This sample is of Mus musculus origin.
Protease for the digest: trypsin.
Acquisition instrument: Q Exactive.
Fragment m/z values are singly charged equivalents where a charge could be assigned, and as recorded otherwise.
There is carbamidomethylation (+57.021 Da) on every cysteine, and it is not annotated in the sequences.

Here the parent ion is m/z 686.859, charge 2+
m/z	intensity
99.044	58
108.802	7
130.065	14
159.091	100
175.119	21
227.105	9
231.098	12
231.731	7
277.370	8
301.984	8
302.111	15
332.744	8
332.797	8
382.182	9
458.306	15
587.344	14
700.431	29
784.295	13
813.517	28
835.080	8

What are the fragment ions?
{"y1": 175.12, "y4": 458.31, "y5": 587.34, "y6": 700.43, "y7": 813.52, "a2": 231.10, "int. WD": 302.11, "imm. W": 159.09}

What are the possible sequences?
- EEWDIIEGLIR [very high]

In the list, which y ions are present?
y1, y4, y5, y6 and y7.

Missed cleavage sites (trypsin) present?
No missed cleavages.

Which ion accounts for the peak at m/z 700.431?
The peak at m/z 700.431 is the ion y6, which here means the last 6 residues (IEGLIR), charge 1+.